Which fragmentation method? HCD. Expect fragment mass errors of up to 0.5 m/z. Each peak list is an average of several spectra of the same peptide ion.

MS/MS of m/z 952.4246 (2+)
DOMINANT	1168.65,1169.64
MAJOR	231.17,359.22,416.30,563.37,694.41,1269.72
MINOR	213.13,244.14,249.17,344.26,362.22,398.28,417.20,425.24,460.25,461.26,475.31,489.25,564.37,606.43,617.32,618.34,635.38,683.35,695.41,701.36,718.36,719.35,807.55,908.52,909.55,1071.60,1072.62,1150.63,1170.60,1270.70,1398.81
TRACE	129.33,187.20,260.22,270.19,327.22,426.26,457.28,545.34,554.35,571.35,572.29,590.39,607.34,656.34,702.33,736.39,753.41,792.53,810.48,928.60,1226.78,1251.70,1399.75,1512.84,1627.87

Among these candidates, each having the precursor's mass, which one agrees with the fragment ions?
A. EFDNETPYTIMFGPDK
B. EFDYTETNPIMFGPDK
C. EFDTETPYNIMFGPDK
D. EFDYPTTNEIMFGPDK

It is A, EFDNETPYTIMFGPDK.

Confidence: very high
Assigned peaks: y(1)-H2O+ = 129.33, y(2)-H2O+ = 244.14, a(2)+ = 249.17, y(3)+ = 359.22, y(4)-H2O+ = 398.28, y(4)+ = 416.30, b(4)-NH3+ = 489.25, y(5)-H2O+ = 545.34, y(5)+ = 563.37, y(5)+ iso1 = 564.37, b(5)-H2O+ = 617.32, y(6)+ = 694.41, y(6)+ iso1 = 695.41, b(6)-H2O+ = 718.36, b(6)-NH3+ = 719.35, b(6)+ = 736.39, y(7)+ = 807.55, y(8)+ = 908.52, y(8)+ iso1 = 909.55, y(9)+ = 1071.60, y(9)+ iso1 = 1072.62, y(10)-H2O+ = 1150.63, y(10)+ = 1168.65, y(10)+ iso1 = 1169.64, y(11)-H2O+ = 1251.70, y(11)+ = 1269.72, y(11)+ iso1 = 1270.70, y(12)+ = 1398.81, y(12)+ iso1 = 1399.75, y(13)+ = 1512.84, y(14)+ = 1627.87